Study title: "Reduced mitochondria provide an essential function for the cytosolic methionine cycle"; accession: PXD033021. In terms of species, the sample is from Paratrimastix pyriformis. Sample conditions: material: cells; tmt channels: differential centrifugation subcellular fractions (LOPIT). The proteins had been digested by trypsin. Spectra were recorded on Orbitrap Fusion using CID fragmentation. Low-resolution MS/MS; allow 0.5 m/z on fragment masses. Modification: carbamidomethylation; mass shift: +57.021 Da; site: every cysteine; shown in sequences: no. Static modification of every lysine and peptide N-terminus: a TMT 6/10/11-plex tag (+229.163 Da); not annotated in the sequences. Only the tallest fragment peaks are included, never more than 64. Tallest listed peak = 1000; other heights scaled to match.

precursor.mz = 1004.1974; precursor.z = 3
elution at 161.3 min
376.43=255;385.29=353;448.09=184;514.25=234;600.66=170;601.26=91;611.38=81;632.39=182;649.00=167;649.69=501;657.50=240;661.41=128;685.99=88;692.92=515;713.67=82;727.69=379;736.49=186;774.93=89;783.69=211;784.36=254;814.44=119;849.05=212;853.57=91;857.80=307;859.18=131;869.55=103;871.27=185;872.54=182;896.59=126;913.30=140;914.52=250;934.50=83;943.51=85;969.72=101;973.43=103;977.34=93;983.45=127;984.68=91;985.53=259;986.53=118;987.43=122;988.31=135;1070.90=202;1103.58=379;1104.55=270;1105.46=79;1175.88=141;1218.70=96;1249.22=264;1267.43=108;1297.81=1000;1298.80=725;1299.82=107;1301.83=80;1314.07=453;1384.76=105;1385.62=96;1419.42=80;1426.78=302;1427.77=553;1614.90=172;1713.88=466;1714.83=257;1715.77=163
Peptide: AFPSPATSDPLASLEPSQNPLFEPLR (0.99)
Mods: only the fixed ones | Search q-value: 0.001 | Observed mass: 3009.570 Da | Cleavage: one end was not made by the enzyme | Order not shown by the fragments: A1-S4, P5-D9, P10-L11, P16-Q18, P20-L21, P24-R26
Annotation:
mz,ion
385.29,y(3)
514.25,y(4)
632.39,b(4)
649.69,y(11) 2+
657.50,b(11) 2+
661.41,y(5)
692.92,b(12) 2+
727.69,b(13)-H2O 2+
736.49,b(13) 2+
853.57,y(7)-H2O
857.80,b(15) 2+
985.53,y(8)
986.53,y(8) 13C
1070.90,b(19) 2+
1103.58,b(9)
1104.55,b(9) 13C
1175.88,b(21) 2+
1249.22,b(22) 2+
1297.81,y(11)
1298.80,y(11) 13C
1314.07,b(23) 2+
1384.76,b(12)
1385.62,b(12) 13C
1426.78,y(12)
1713.88,b(15)
1714.83,b(15) 13C